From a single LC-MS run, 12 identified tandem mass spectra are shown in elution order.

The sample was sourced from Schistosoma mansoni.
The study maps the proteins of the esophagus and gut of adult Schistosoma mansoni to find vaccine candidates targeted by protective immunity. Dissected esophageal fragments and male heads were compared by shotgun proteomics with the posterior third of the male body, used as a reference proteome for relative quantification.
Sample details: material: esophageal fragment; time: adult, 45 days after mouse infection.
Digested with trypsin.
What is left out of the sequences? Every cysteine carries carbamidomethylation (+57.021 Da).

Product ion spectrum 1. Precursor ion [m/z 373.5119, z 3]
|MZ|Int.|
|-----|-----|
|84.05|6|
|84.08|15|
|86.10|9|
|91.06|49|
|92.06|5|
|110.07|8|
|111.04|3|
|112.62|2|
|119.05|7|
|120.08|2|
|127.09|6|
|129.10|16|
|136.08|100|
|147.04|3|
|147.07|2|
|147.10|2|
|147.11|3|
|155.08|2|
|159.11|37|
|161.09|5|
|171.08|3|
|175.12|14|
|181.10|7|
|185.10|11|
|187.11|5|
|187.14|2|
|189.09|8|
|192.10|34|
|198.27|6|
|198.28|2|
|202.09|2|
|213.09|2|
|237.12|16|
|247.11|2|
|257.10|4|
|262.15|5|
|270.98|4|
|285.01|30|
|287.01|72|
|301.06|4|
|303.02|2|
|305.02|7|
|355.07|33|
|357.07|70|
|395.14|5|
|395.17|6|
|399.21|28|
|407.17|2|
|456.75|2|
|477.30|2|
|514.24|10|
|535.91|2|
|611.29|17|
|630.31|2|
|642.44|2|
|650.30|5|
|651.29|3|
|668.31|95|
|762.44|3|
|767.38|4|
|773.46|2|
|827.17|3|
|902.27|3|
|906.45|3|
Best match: YTSVGPDHSR 0.99
Modifications: none; Chemical formula: C47H71N15O17; Intensity explained: 37%; Precursor neutral mass: 1117.514 Da
Peak identities:
- Imm-H, 110.07
- Imm-Y, 136.08
- y1, 175.12
- a2, 237.12
- b2-H2O, 247.11
- y2, 262.15
- y3, 399.21
- internal GPDH, 407.17
- y4, 514.24
- y5, 611.29
- y6-H2O, 650.30
- y6-NH3, 651.29
- y6, 668.31
- y7, 767.38

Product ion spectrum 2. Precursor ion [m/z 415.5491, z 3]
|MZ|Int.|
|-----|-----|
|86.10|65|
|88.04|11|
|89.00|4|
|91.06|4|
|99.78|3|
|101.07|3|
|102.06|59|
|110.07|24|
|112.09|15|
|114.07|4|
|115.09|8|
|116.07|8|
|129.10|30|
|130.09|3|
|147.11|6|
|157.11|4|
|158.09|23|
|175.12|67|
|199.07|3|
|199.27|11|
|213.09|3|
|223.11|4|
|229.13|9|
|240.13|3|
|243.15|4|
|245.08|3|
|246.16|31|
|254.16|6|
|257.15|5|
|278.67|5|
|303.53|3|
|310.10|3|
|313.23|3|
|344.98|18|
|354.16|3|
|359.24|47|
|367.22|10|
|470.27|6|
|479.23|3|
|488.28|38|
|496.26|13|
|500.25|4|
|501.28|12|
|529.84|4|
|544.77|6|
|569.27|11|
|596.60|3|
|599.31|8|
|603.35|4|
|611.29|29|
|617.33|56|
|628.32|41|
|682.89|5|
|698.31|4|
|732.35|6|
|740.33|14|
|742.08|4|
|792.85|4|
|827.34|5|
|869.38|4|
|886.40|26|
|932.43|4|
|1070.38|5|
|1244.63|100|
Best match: RRAEDEELAR 0.99
Modifications: none; Chemical formula: C49H85N19O19; Intensity explained: 76%; Precursor neutral mass: 1243.625 Da
Peak identities:
- Imm-L/I, 86.10
- Imm-D, 88.04
- Imm-E, 102.06
- Imm-R-NH3, 112.09
- b2 2+, 157.11
- y1-NH3, 158.09
- y1, 175.12
- y2-NH3, 229.13
- internal ED, 245.08
- y2, 246.16
- b4 2+, 257.15
- y3, 359.24
- b3-NH3, 367.22
- y4-H2O, 470.27
- y4, 488.28
- b4-NH3, 496.26
- b8 2+, 500.25
- y9 2+, 544.77
- y5-H2O, 599.31
- b5-NH3, 611.29
- y5, 617.33
- b5, 628.32
- y6, 732.35
- b6-NH3, 740.33
- b7-NH3, 869.38
- b7, 886.40
- y8, 932.43
- parent, 1244.63

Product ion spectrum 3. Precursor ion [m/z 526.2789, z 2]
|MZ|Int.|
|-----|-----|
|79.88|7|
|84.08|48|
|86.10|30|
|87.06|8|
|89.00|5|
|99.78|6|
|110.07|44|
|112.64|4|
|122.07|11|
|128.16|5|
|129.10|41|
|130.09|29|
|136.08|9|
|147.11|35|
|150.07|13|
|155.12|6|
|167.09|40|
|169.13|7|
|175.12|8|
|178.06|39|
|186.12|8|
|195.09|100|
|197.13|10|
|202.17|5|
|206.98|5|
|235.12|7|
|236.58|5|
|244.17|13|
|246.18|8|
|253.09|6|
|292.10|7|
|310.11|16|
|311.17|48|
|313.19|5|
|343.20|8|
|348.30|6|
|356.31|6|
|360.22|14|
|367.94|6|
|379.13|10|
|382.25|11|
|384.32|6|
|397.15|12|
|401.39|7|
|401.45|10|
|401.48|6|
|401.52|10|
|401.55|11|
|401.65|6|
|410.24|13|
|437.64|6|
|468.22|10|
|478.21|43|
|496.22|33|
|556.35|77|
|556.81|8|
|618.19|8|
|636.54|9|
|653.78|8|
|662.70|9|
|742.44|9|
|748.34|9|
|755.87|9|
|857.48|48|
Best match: GHDSVPVNVK 0.99
Modifications: none; Chemical formula: C45H74N14O15; Intensity explained: 68%; Precursor neutral mass: 1050.543 Da
Peak identities:
- Imm-K-NH3, 84.08
- Imm-N, 87.06
- Imm-H, 110.07
- y1-H2O, 129.10
- y1-NH3, 130.09
- y1, 147.11
- a2, 167.09
- internal VP-CO, 169.13
- b2, 195.09
- internal VP, 197.13
- y2, 246.18
- internal HD, 253.09
- b3-H2O, 292.10
- b3, 310.11
- internal PVN, 311.17
- y3-NH3, 343.20
- y3, 360.22
- b4-H2O, 379.13
- b4, 397.15
- internal VPVN, 410.24
- a5, 468.22
- b5-H2O, 478.21
- b5, 496.22
- y5, 556.35
- y7, 742.44
- y8, 857.48

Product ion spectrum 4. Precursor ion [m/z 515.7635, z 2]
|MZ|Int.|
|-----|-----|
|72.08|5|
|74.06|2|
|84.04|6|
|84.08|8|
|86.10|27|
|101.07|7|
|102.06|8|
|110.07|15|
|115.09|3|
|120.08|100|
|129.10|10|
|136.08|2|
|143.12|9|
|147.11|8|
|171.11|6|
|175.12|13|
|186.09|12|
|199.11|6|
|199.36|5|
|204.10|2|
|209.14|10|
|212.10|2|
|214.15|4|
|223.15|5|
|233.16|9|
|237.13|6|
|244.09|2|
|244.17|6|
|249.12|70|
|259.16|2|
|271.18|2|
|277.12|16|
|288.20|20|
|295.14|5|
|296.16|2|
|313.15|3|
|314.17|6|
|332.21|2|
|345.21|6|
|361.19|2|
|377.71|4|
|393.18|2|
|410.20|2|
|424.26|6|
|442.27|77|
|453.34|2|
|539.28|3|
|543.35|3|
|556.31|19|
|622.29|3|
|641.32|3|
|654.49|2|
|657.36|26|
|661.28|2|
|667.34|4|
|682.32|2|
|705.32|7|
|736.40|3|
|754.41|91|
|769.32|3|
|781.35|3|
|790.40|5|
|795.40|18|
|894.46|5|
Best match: FEPTNPPTK 0.99
Modifications: none; Chemical formula: C47H71N11O15; Intensity explained: 67%; Precursor neutral mass: 1029.512 Da
Peak identities:
- Imm-T, 74.06
- Imm-E-H2O, 84.04
- Imm-K-NH3, 84.08
- Imm-E, 102.06
- Imm-F, 120.08
- y1-H2O, 129.10
- y1, 147.11
- internal PT-CO, 171.11
- internal PT, 199.11
- internal NP, 212.10
- a2, 249.12
- b2, 277.12
- internal PTN-H2O, 295.14
- internal PPT, 296.16
- internal PTN, 313.15
- y3, 345.21
- y7 2+, 377.71
- internal PTNP, 410.20
- y4-H2O, 424.26
- y4, 442.27
- y5-NH3, 539.28
- y5, 556.31
- y6, 657.36
- y7-H2O, 736.40
- y7, 754.41
Probably mixed in: HVLTGYGER, charge 2, m/z 516.27; its peaks: y1 175.12, b2 237.13, y3 361.19, y6 682.32, y7 795.40, y8 894.46

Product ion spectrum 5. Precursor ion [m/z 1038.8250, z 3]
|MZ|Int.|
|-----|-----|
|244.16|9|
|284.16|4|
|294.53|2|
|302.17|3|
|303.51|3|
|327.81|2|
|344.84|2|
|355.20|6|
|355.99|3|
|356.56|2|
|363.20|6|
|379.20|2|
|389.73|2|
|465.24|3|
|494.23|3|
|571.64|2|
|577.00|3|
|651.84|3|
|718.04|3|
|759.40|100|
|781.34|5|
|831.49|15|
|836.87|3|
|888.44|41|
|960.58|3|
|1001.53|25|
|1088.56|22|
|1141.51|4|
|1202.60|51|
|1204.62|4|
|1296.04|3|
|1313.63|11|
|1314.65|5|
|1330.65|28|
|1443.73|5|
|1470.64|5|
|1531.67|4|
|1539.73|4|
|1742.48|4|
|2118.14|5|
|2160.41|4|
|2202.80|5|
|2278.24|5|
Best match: TSDETKHNEVNTNSNLQNSLEPAVESTR 0.90
Modifications: none; Chemical formula: C125H204N40O53; Intensity explained: 72%; Precursor neutral mass: 3113.453 Da
Peak identities:
- y3, 363.20
- y7, 759.40
- b7-H2O, 781.34
- y8, 888.44
- y9, 1001.53
- y10, 1088.56
- b10, 1141.51
- y11, 1202.60
- y12-NH3, 1313.63
- y12, 1330.65
- y13, 1443.73
- b13, 1470.64

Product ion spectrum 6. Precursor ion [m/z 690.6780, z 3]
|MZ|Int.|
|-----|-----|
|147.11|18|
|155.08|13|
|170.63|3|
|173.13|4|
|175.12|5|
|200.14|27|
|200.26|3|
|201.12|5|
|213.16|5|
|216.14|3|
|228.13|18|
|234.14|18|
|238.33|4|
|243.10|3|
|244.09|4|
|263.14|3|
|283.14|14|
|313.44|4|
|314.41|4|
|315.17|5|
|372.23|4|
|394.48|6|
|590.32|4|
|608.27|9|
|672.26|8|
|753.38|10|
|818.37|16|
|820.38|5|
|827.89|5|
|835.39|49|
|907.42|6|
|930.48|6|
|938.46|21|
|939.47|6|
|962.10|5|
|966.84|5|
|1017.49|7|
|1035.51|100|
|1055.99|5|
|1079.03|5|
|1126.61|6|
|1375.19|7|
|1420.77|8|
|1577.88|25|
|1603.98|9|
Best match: KYDNSINLSPGQYNEISK 0.90
Modifications: none; Chemical formula: C90H140N24O32; Intensity explained: 69%; Precursor neutral mass: 2069.012 Da
Peak identities:
- y1, 147.11
- internal PG, 155.08
- internal SI-CO, 173.13
- internal IN-CO, 200.14
- internal SI, 201.12
- y2-H2O, 216.14
- internal IN, 228.13
- y2, 234.14
- internal NE, 244.09
- internal PGQ, 283.14
- internal NSI, 315.17
- y5, 590.32
- b5, 608.27
- y6, 753.38
- b7-NH3, 818.37
- b7, 835.39
- y8, 938.46
- b9-H2O, 1017.49
- b9, 1035.51

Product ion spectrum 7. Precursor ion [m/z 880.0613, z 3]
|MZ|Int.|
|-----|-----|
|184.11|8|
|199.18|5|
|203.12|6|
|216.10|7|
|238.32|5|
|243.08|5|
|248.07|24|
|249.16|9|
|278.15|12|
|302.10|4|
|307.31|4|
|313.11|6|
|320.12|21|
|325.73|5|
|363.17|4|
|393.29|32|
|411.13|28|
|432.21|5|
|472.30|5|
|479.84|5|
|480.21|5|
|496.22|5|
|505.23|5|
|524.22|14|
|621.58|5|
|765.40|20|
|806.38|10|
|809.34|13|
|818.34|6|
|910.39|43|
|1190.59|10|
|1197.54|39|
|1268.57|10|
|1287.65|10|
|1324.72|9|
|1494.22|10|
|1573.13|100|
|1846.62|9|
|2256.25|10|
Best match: SCYLQSTSENSLASSITNNTSDMK 0.90
Modifications: only the fixed ones; Chemical formula: C105H172N30O45S2; Intensity explained: 36%; Precursor neutral mass: 2637.162 Da
Peak identities:
- b2, 248.07
- y2, 278.15
- b3, 411.13
- y4, 480.21
- a4, 496.22
- b4, 524.22
- y7, 809.34
- y8, 910.39
- y11, 1197.54
- y12, 1268.57

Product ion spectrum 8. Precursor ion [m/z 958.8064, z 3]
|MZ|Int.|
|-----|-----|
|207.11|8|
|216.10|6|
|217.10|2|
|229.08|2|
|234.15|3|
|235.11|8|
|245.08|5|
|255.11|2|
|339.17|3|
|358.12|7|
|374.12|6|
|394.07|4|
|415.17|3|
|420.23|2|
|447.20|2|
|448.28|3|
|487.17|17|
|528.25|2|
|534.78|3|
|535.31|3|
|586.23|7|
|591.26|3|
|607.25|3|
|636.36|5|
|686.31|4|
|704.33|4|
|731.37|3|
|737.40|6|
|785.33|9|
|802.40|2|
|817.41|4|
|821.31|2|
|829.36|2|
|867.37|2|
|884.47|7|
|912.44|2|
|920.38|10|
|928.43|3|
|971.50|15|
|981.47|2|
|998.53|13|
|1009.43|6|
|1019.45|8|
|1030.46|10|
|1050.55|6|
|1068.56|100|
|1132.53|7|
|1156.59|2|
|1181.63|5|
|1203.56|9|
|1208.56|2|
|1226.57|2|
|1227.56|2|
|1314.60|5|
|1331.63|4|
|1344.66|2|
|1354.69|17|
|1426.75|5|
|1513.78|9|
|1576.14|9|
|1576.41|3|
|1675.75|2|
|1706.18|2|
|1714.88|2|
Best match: FSSQSTGESIHSISGSTLPSFTTSTISK 0.90
Modifications: none; Chemical formula: C123H196N32O47; Intensity explained: 47%; Precursor neutral mass: 2873.397 Da
Peak identities:
- a2, 207.11
- internal SQ, 216.10
- b2-H2O, 217.10
- y2, 234.15
- b2, 235.11
- y4, 448.28
- y10 2+, 534.78
- y5, 535.31
- y6, 636.36
- y7, 737.40
- y8, 884.47
- y9, 971.50
- y10-H2O, 1050.55
- y10, 1068.56
- y11, 1181.63
- y14, 1426.75
- y15, 1513.78
- b17-H2O, 1675.75

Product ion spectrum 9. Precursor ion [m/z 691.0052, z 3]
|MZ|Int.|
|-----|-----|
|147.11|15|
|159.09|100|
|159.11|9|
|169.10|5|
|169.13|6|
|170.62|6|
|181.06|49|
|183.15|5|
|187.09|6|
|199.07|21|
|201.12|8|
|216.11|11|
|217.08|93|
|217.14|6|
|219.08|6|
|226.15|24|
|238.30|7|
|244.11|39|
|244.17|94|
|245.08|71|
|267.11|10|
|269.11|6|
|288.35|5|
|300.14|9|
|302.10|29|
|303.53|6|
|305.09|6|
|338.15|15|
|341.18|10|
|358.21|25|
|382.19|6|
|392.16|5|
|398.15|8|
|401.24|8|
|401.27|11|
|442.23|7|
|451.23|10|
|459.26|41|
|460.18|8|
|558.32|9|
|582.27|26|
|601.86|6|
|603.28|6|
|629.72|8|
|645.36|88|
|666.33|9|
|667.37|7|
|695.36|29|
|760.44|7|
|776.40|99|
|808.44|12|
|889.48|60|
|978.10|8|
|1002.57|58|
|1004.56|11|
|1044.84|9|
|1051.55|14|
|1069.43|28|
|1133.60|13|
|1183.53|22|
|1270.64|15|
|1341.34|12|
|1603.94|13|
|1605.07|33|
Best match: DEGWLAEHMLIMSVTNPK 0.99
Modifications: none; Chemical formula: C91H143N23O28S2; Intensity explained: 69%; Precursor neutral mass: 2069.994 Da
Peak identities:
- y1, 147.11
- Imm-W, 159.09
- internal VT, 201.12
- internal GW-CO, 216.11
- a2, 217.08
- internal MS, 219.08
- y2-H2O, 226.15
- internal GW, 244.11
- y2, 244.17
- b2, 245.08
- internal EH, 267.11
- internal HM, 269.11
- b3, 302.10
- internal AEH, 338.15
- y3-NH3, 341.18
- y3, 358.21
- internal EHM, 398.15
- y4-NH3, 442.23
- internal LAEH, 451.23
- y4, 459.26
- y5, 558.32
- y6, 645.36
- y7, 776.40
- y8, 889.48
- y9, 1002.57
- b9, 1069.43
- y10, 1133.60

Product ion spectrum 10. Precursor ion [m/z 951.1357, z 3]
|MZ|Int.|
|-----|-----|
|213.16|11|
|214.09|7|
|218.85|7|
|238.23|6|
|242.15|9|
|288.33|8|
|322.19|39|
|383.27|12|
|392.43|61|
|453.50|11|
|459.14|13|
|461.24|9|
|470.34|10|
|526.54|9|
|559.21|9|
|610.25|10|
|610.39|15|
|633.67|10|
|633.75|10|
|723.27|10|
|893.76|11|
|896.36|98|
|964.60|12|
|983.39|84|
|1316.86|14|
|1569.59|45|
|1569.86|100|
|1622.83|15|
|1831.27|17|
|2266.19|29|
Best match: VLLGVQISCELTNLTNLSPSCDDFR 0.90
Modifications: only the fixed ones; Chemical formula: C121H199N33O42S2; Intensity explained: 37%; Precursor neutral mass: 2850.385 Da
Peak identities:
- b2, 213.16
- y2, 322.19
- b4, 383.27
- b6, 610.39
- y7, 896.36
- y8, 983.39

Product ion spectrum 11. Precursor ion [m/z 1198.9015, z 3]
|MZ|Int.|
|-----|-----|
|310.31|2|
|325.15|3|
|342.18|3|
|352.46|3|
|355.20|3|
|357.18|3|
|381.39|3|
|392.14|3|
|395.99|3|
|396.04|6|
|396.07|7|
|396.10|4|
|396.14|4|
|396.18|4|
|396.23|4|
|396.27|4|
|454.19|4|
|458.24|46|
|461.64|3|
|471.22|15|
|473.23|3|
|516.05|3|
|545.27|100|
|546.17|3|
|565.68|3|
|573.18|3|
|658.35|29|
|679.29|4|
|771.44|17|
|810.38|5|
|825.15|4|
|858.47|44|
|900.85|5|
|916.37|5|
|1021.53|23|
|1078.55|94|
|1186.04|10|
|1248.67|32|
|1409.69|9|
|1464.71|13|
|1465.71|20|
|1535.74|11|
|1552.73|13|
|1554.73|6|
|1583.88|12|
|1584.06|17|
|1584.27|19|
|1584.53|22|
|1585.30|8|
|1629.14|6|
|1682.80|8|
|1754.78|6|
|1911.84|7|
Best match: NLNELGMELLHEAAFGTSDSGCGLGYSLISPADR 0.90
Modifications: only the fixed ones; Chemical formula: C153H240N42O54S2; Intensity explained: 71%; Precursor neutral mass: 3593.683 Da
Peak identities:
- b3-NH3, 325.15
- b3, 342.18
- internal LNE, 357.18
- b4-NH3, 454.19
- y4, 458.24
- b4, 471.22
- y5, 545.27
- y6, 658.35
- y7, 771.44
- y8, 858.47
- y9, 1021.53
- y10, 1078.55
- y12, 1248.67
- b13, 1464.71
- y14, 1465.71
- b14, 1535.74
- y15, 1552.73
- b15, 1682.80
- y17, 1754.78

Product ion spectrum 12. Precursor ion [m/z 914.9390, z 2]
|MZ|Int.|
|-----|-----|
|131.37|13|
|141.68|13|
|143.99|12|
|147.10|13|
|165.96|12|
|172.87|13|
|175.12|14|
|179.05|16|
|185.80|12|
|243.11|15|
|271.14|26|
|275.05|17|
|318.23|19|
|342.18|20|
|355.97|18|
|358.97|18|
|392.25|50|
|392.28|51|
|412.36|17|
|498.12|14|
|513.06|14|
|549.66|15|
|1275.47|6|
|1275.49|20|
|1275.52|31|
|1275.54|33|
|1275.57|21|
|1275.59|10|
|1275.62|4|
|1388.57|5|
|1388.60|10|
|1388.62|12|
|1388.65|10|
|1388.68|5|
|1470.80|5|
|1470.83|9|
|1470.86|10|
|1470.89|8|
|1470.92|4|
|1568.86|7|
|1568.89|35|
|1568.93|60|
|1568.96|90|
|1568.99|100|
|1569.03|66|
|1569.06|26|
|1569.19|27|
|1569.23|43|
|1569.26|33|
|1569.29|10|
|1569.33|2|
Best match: VNGAVISYWFCELDR 0.90
Modifications: only the fixed ones; Chemical formula: C83H121N21O24S; Intensity explained: 9%; Precursor neutral mass: 1827.863 Da
Peak identities:
- y1, 175.12
- b3, 271.14
- b4, 342.18
- y9, 1275.54
- y10, 1388.62